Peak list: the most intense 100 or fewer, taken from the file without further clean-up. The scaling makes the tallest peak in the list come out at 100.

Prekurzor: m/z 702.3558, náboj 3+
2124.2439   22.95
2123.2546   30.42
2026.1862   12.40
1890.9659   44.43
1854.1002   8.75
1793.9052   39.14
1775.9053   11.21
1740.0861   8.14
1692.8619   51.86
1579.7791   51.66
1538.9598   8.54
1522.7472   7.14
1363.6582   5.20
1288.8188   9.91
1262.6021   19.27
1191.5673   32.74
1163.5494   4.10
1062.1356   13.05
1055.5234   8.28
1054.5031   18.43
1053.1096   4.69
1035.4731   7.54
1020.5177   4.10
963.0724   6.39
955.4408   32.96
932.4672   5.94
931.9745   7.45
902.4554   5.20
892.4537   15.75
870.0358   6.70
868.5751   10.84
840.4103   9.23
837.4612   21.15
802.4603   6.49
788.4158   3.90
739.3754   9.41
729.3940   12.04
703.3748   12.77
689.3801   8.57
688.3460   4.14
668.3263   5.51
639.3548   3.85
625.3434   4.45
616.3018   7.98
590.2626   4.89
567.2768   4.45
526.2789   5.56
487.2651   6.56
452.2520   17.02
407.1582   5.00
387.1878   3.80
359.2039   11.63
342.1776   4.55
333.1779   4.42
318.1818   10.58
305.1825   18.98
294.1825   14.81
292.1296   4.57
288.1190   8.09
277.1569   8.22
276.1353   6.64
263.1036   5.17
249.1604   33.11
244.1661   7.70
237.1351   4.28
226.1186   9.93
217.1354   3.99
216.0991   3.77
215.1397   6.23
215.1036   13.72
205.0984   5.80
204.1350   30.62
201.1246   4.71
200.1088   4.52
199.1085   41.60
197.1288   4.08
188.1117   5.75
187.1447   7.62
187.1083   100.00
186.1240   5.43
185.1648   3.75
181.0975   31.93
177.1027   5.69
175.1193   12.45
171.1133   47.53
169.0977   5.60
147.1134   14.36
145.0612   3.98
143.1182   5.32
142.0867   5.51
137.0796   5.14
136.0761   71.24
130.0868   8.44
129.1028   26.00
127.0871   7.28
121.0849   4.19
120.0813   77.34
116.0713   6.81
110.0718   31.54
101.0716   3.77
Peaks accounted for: 147.1134 = y1 +K, 204.1350 = y2 +G, 305.1825 = y3 +T, 452.2520 = y4 +F, 567.2768 = y5 +D, 668.3263 = y6 +T, 840.4103 = y8 +TA, 955.4408 = y9 +D, 1054.5031 = y10 +V, 1191.5673 = y11 +H, 1262.6021 = y12 +A, 688.3460 = y13(2+) +L, 1522.7472 = y14 +F, 1579.7791 = y15 +G, 1692.8619 = y16 +I, 1793.9052 = y17 +T, 1890.9659 = y18 +P, 215.1036 = b2 +DV, 129.1028 = y1-H2O, 130.0868 = y1-NH3, 186.1240 = y2-H2O, 1775.9053 = y17-H2O, 187.1083 = a2, 143.1182 = int(IG-CO), 171.1133 = int(IG), 177.1027 = int(GF-CO), 181.0975 = int(PT-H2O), 187.1447 = int(TI-CO), 197.1288 = int(VP), 199.1085 = int(PT), 205.0984 = int(GF), 215.1397 = int(TI), 237.1351 = int(HV), 263.1036 = int(DF), 288.1190 = int(DTA), 318.1818 = int(IGF), 387.1878 = int(VDTA), 110.0718 = imm. H, 120.0813 = imm. F, 121.0849 = imm. F isotope, 188.1117 = a2 isotope
Matches:
- DVPTIGFLAHVDTATDFTGK (confidence 0.99)
Modifications: none
Formula: C95H145N23O31
Calculated mass: 2104.0477 Da
Explained intensity: 61%
Backbone bonds with an ion: 17 of 19
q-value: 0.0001
Precursor neutral mass: 2104.046 Da

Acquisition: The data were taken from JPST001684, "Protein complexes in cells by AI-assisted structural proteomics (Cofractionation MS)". The biological material was derived from Bacillus subtilis subsp. subtilis str. 168. Experimental condition: strain: 168. Proteolysis: trypsin. MS used: Q Exactive.